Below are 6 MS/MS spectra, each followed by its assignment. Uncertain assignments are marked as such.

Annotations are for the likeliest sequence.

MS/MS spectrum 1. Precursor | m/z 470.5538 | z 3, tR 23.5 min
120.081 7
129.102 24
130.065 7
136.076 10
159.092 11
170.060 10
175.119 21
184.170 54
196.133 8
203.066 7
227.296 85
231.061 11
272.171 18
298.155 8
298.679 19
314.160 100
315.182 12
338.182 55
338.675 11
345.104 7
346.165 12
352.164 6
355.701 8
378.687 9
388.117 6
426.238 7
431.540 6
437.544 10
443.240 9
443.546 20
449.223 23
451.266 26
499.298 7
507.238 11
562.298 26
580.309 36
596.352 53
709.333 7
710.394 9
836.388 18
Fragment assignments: 338.182 y2, 580.309 y4, 451.266 y3, 562.298 y4-H2O, 449.223 prec-CH4SO³⁺, 175.119 y1, 315.182 b2, 159.092 immonium W, 136.076 immonium Y, 443.240 b3, 298.155 b2-NH3, 709.333 y5-H2O, 388.117 internal E[Dehydrated]EM[Oxidation]
First choice: KWQE[Dehydrated]EM[Oxidation]ELYR
P(correct): 30%
Runners-up: KWQEE[Dehydrated]M[Oxidation]ELYR (confidence 30%); KWQEEM[Oxidation]E[Dehydrated]LYR (confidence 25%)

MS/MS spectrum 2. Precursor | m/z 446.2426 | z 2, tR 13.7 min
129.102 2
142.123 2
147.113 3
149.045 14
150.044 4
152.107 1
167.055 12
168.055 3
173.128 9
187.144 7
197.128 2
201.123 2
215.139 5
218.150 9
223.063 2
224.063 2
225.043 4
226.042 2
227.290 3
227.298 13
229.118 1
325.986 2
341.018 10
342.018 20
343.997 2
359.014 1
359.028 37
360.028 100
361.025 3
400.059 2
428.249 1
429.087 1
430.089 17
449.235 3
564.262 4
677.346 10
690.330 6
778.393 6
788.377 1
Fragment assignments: 677.346 y6, 187.144 a2, 778.393 y7, 215.139 b2, 564.262 y5, 147.113 y1, 449.235 y4, 129.102 y1-H2O, 197.128 b2-H2O
First choice: LTLDSNTK
P(correct): 90%
Explained intensity: 13%; Specificity: one end was not made by the enzyme

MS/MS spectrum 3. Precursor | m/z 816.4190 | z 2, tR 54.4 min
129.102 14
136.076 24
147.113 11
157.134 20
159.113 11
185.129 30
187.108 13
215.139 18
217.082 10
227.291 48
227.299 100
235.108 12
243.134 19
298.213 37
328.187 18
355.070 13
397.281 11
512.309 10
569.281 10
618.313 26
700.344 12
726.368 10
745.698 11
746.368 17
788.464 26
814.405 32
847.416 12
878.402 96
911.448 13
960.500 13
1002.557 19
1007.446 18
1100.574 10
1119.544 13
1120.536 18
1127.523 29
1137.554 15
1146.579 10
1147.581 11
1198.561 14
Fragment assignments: 878.402 y8, 298.213 b3, 185.129 b2, 157.134 a2, 1120.536 y10, 328.187 internal LVD, 1007.446 y9, 397.281 b4, 512.309 b5
First choice: AILVDLEP[Oxidation]GTMDSVR
P(correct): 25%
Runners-up: AILVDLEPGTM[Oxidation]DSVR (confidence 10%)

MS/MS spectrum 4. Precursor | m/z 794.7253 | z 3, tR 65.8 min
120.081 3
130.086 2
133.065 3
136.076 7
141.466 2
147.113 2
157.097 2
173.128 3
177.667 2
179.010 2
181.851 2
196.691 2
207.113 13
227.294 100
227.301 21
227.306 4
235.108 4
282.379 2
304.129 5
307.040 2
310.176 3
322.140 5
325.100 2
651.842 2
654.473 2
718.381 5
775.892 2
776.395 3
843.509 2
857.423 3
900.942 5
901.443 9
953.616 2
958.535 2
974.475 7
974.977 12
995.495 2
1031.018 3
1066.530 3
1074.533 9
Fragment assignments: 207.113 a2, 974.977 y16²⁺ 13C, 901.443 y15²⁺ 13C, 1074.533 y18²⁺, 136.076 immonium Y, 974.475 y16²⁺, 900.942 y15²⁺, 718.381 y12²⁺, 304.129 b3-H2O, 322.140 b3, 235.108 b2, 310.176 y2, 857.423 y14²⁺, 1031.018 y17²⁺, 120.081 immonium F, 775.892 y13²⁺, 147.113 y1, 130.086 y1-NH3
First choice: AYSLFSYN[Deamidated]TQGRDNELLVYK
P(correct): 85%
Explained intensity: 37%

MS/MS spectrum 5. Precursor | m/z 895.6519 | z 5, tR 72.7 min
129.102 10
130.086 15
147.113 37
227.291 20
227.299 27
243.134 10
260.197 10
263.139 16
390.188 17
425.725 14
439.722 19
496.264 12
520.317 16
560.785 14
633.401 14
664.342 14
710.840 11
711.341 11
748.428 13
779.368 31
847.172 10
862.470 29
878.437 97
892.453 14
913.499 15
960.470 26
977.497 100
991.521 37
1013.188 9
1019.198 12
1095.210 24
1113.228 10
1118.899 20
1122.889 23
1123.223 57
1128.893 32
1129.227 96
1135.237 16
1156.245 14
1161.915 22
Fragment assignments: 977.497 y8, 878.437 b8, 1129.227 b31³⁺ 13C, 991.521 b9, 147.113 y1, 1128.893 b31³⁺, 779.368 b7, 862.470 y7, 960.470 y8-NH3, 1095.210 b30³⁺, 1161.915 y31³⁺, 1118.899 y30³⁺, 439.722 b8²⁺, 390.188 b7²⁺, 520.317 y4, 913.499 y8-CH4SO, 130.086 y1-NH3, 633.401 y5, 664.342 b6, 560.785 b10²⁺, 748.428 y6, 496.264 b9²⁺, 711.341 b13²⁺ 13C, 710.840 b13²⁺, 260.197 y2, 243.134 internal LE, 129.102 y1-H2O
First choice: LGEHNIDVLEGNEQFIN[Ammonia-loss]AAKIITHPNFNGNTLDNDIM[Oxidation]LIK
P(correct): 10%
Runners-up: LGEHNIDVLEGNEQFINAAKIITHPN[Ammonia-loss]FNGNTLDNDIM[Oxidation]LIK (confidence 5%); LGEHNIDVLEGNEQFINAAKIITHPNFNGN[Ammonia-loss]TLDNDIM[Oxidation]LIK (confidence 5%); LGEHNIDVLEGNEQFINAAKIITHPNFN[Ammonia-loss]GNTLDNDIM[Oxidation]LIK (confidence 5%)

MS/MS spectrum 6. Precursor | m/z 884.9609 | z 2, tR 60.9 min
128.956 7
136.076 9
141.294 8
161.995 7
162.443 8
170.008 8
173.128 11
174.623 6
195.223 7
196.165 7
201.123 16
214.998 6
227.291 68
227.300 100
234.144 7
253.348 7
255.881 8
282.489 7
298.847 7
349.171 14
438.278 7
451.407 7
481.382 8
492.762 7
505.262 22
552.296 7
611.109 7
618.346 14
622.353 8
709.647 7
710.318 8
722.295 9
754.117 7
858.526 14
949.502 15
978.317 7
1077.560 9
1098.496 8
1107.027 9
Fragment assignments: 505.262 y5, 201.123 b2, 949.502 y9, 349.171 y3, 618.346 y6, 173.128 a2, 1077.560 y10, 136.076 immonium Y, 234.144 y2
First choice: LSLGSAYQAM[Oxidation]ILGVDSK
P(correct): 90%
Explained intensity: 23%; Specificity: one end was not made by the enzyme

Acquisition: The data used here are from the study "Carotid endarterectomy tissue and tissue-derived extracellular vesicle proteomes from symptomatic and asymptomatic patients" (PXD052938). Organism: Homo sapiens. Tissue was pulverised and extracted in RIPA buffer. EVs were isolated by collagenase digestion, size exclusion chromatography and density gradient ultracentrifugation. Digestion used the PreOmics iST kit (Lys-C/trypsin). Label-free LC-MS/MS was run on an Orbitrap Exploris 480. The protease used was trypsin. Note that the data were acquired on Orbitrap Exploris 480 with HCD fragmentation.